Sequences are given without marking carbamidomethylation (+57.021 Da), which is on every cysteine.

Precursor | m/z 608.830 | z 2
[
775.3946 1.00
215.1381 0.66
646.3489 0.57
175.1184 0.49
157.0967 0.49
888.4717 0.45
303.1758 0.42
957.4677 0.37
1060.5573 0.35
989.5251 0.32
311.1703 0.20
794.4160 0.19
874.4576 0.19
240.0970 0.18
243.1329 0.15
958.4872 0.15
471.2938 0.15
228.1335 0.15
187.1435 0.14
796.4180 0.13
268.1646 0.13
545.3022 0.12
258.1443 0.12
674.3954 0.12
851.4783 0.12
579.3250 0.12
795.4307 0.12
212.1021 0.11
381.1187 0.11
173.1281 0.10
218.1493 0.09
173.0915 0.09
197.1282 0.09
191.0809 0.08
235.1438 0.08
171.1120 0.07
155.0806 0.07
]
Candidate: GVATIETIEQR - 98%
Mods: none
Intensity explained: 69%
Cleavages seen: 8 of 10
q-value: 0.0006
Fragment assignments: [(775.3946, "y6"), (215.1381, "int(TI)"), (646.3489, "y5"), (175.1184, "y1"), (157.0967, "b2"), (888.4717, "y7"), (303.1758, "y2"), (1060.5573, "y9"), (989.5251, "y8"), (311.1703, "b4-H2O"), (243.1329, "int(IE)"), (228.1335, "b3"), (187.1435, "int(TI-CO)"), (545.3022, "y4"), (173.0915, "int(AT)"), (197.1282, "int(TI-H2O)"), (171.1120, "int(VA)"), (155.0806, "int(AT-H2O)")]

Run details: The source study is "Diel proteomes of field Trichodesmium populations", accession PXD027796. Recorded for this sample: organism: Trichodesmium; material: colonies of mixed morphology; setting: open ocean surface, subtropical Atlantic; extract: SDS protein extract, tryptic digest. Peptides were generated by digestion with trypsin. The spectra were recorded on Q Exactive HF.